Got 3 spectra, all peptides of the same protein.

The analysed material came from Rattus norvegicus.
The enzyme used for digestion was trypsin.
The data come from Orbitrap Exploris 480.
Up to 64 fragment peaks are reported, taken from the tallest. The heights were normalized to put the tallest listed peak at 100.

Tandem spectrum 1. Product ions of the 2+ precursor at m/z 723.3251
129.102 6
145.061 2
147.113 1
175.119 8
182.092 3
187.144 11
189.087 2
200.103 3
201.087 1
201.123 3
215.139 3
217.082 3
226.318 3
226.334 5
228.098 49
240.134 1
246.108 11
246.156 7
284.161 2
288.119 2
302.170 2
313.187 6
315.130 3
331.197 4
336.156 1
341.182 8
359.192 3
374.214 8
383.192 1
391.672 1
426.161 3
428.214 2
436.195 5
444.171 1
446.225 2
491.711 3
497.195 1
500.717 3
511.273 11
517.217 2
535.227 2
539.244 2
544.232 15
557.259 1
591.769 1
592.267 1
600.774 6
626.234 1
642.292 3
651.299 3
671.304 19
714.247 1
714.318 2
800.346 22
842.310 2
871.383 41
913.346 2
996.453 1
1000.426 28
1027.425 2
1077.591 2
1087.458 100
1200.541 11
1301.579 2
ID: GSTISEAEC[Carbamidomethyl]HQAR 99%
Identified fragments:
145.061  b2
175.119  y1
187.144  TI-CO internal
189.087  ST internal
200.103  QA internal
201.087  EA internal
201.123  IS internal
215.139  TI internal
217.082  SE internal
228.098  b3-H2O
246.108  b3
246.156  y2
284.161  STI-H2O internal
288.119  SEA internal
302.170  STI internal
331.197  a4
341.182  b4-H2O
359.192  b4
374.214  y3
391.672  y6-H2O(2+)
428.214  b5-H2O
436.195  y7(2+)
446.225  b5
491.711  y8-H2O(2+)
497.195  C[Carbamidomethyl]HQA internal
500.717  y8(2+)
511.273  y4
535.227  y9-H2O(2+)
544.232  y9(2+)
557.259  b6-H2O
591.769  y10-H2O(2+)
592.267  y10-NH3(2+)
600.774  y10(2+)
642.292  y11-H2O(2+)
651.299  y11(2+)
671.304  y5
714.318  prec-H2O(2+)
800.346  y6
871.383  y7
1000.426  y8
1087.458  y9
1200.541  y10
1301.579  y11

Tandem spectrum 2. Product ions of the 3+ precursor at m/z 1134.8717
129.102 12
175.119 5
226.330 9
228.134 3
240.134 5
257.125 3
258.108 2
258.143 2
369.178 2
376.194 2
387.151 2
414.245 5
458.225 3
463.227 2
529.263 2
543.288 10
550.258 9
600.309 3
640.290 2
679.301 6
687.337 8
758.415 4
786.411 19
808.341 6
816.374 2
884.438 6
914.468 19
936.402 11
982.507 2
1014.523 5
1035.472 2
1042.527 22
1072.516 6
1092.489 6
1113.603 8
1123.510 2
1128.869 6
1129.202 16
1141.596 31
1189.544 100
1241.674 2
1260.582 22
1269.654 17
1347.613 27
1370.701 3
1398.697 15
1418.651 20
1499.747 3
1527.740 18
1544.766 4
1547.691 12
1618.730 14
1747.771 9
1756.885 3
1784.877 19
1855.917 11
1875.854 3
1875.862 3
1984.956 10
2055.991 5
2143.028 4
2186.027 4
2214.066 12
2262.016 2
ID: RGTVEGSVQQVQEEKEAEASAPGVQEESSSNR 99%
Identified fragments:
175.119  y1
228.134  VQ internal
240.134  EK-H2O internal
257.125  QQ internal
258.108  QE internal
258.143  EK internal
376.194  y3
387.151  QEE internal
414.245  b4
458.225  EKEA internal
463.227  y4
543.288  b5
550.258  y5
600.309  b6
640.290  PGVQEE internal
679.301  y6
687.337  b7
758.415  a8
786.411  b8
808.341  y7
914.468  b9
936.402  y8
1035.472  y9
1042.527  b10
1092.489  y10
1113.603  a11
1128.869  prec-H2O(3+)
1129.202  prec-NH3(3+)
1141.596  b11
1189.544  y11
1260.582  y12
1269.654  b12
1347.613  y13
1370.701  a13
1398.697  b13
1418.651  y14
1499.747  a14
1527.740  b14
1547.691  y15
1618.730  y16
1747.771  y17
1756.885  a16
1784.877  b16
1855.917  b17
1875.862  y18
1984.956  b18
2055.991  b19
2143.028  b20
2214.066  b21
2262.016  y21

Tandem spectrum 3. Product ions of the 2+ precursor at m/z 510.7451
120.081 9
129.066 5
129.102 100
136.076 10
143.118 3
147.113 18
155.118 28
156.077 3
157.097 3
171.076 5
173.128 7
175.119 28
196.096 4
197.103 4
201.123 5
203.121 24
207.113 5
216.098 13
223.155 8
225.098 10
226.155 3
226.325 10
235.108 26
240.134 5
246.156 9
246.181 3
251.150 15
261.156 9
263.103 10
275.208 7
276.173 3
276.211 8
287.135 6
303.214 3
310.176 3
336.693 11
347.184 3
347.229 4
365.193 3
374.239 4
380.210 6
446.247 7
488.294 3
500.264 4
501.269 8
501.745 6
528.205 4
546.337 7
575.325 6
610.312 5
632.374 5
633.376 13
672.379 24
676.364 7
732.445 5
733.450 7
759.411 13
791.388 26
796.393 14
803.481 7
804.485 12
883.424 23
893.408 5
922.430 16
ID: HSWFC[Carbamidomethyl]KR 99%
Identified fragments:
120.081  imm(F)
175.119  y1
197.103  a2
225.098  b2
303.214  y2
501.745  prec-H2O(2+)
610.312  y4
796.393  y5
883.424  y6

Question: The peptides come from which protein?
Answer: PHD finger protein 24 (Phf24, A0A8I6GMB9).

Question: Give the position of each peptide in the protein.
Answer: RGTVEGSVQQVQEEKEAEASAPGVQEESSSNR (45-76), GSTISEAECHQAR (308-320), HSWFCKR (321-327).

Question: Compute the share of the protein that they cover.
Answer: 13% (52 of 400 residues).